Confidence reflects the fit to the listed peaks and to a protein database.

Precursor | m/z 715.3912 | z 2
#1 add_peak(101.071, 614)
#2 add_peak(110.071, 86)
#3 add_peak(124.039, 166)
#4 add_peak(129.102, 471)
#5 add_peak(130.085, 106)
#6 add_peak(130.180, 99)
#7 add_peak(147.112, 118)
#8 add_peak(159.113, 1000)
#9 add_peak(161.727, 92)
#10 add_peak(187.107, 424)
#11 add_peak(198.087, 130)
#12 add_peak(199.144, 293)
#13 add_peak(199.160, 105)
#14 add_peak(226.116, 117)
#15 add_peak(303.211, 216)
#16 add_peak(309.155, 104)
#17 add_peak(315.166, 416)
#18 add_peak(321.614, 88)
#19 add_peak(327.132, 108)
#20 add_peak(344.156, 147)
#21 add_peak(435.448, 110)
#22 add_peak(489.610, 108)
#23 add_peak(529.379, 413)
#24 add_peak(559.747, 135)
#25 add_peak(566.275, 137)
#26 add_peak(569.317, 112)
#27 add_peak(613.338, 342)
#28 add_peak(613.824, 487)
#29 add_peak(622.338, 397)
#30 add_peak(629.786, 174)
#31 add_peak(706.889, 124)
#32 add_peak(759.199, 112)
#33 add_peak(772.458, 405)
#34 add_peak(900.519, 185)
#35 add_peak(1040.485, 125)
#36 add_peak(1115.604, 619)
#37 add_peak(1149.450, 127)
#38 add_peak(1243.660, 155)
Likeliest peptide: SVQSQQGADLLRK
P(correct): 99%
PTMs: none
Formula: C59H104N20O21
Theoretical neutral mass: 1428.7685 Da
Precursor mass error: -0.4 ppm
Intensity explained: 71%
Cleavages seen: 7 of 12
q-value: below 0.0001
Source protein: Death domain-containing protein (TRIADDRAFT_61459, B3SB17)
Residues: 81-93
Residues whose order the peaks leave open: S1-V2, S4-Q5, G7-D9
Peaks accounted for: Q immonium (101.071) | y1-H2O (129.102) | y1-NH3 (130.085) | y1 (147.112) | a2 (159.113) | b2 (187.107) | y2 (303.211) | b3 (315.166) | int QSQ (344.156) | y4 (529.379) | y11-H2O++ (613.338) | y11-NH3++ (613.824) | y11++ (622.338) | y7 (772.458) | y8 (900.519) | y10 (1115.604) | y11 (1243.660)

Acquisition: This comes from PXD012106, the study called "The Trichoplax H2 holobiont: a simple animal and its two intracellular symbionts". Source organism: Trichoplax sp. H2. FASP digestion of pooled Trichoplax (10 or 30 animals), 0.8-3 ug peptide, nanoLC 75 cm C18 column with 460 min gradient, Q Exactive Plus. Protein digestion was performed with trypsin. The experiment used HCD for fragmentation.